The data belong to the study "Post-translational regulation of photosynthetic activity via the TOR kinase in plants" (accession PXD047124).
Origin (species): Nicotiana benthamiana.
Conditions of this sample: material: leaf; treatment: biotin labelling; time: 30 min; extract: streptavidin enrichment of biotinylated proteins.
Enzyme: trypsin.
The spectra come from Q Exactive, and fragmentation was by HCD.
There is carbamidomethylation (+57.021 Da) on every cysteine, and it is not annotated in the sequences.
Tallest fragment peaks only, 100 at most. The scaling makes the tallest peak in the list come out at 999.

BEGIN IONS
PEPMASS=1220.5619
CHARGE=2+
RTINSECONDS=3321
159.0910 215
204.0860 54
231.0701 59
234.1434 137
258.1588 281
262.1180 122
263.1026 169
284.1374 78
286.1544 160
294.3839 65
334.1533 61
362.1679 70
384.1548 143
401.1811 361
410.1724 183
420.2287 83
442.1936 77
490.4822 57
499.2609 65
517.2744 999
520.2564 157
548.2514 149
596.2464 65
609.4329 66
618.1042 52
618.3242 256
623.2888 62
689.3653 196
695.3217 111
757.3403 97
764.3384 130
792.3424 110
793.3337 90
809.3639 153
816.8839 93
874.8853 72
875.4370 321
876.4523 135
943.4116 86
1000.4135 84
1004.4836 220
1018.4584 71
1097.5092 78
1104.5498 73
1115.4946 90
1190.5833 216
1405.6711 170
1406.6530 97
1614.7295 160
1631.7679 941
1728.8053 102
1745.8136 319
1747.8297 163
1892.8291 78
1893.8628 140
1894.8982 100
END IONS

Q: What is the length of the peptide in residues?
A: Peptide length = 20 residues.

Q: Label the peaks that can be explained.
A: y2 +SK at 234.1434, y3 +W at 420.2287, y4 +P at 517.2744, y5 +T at 618.3242, y6 +A at 689.3653, y7 +W at 875.4370, y8 +E at 1004.4836, y10 +SV at 1190.5833, y12 +SQ at 1405.6711, y14 +PE at 1631.7679, y15 +N at 1745.8136, b2 +WV at 286.1544, b3 +D at 401.1811, b4 +F at 548.2514, b5 +F at 695.3217, b6 +N at 809.3639, y4-H2O at 499.2609, y14-NH3 at 1614.7295, y15-NH3 at 1728.8053, b6-NH3 at 792.3424, a2 at 258.1588, a4 at 520.2564, int(FN) at 262.1180, int(DF) at 263.1026, int(PW) at 284.1374, int(VDF) at 362.1679, int(DFF) at 410.1724, int(PESQ) at 442.1936, imm(W) at 159.0910

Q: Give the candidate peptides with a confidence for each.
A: WVDFFNPESQSVEWATPWSK
Confidence in the match: 0.99
Not ruled out: n/a